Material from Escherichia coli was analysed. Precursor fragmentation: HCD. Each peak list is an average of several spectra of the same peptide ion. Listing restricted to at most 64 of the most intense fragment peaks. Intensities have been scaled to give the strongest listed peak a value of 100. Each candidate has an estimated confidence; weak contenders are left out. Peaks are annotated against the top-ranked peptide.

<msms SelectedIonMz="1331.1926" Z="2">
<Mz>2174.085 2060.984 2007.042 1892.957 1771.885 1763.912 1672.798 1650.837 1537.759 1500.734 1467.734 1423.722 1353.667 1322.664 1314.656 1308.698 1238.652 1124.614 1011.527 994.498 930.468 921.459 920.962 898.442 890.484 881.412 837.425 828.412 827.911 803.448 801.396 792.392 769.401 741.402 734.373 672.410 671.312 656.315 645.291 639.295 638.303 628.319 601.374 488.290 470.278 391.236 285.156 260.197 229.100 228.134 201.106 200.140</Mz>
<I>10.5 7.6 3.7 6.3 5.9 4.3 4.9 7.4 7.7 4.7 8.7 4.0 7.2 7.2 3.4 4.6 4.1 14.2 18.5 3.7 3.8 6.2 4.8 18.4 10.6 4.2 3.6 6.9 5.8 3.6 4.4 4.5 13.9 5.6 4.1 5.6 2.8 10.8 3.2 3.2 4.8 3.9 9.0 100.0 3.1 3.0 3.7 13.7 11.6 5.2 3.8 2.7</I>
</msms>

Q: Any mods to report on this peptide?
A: No modifications to list.

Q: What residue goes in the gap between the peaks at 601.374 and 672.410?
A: A gap of 71.036 fits alanine (A), residue mass 71.037.

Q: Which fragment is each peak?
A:
y2 +LK: 260.20
y3 +M: 391.24
y4 +P: 488.29
y5 +I: 601.37
y6 +A: 672.41
y7 +M: 803.45
y8 +S: 890.48
y12: 1308.70
y13 +D: 1423.72
y14 +N: 1537.76
y15 +I: 1650.84
y16 +I: 1763.91
y17 +E: 1892.96
b2 +NL: 228.13
b3 +G: 285.16
b6 +FSH: 656.32
b7 +L: 769.40
b8 +E: 898.44
b9 +I: 1011.53
b10 +I: 1124.61
b11 +N: 1238.65
b12 +D: 1353.67
b13 +F: 1500.73
b14^2 +T: 801.40
b15 +A: 1672.80
b16 +V: 1771.89
b19 +SMA: 2060.98
b20 +I: 2174.09
y4-18: 470.28
b6-18: 638.30
b6-17: 639.30
b8-17: 881.41
b9-17: 994.50
b14-18^2: 792.39
b15-18^2: 827.91
b15-17^2: 828.41
b17-18^2: 920.96
b17-17^2: 921.46
a2: 200.14
a6: 628.32
a7: 741.40
prec-17^2: 1322.66
int. PM-28: 201.11
int. PM: 229.10

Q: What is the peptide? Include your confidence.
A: NLGFSHLEIINDFTAVSMAIPMLK
Assignment confidence: confident

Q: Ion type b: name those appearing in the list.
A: b2, b3, b6, b7, b8, b9, b10, b11, b12, b13, b14, b15, b16, b19 and b20.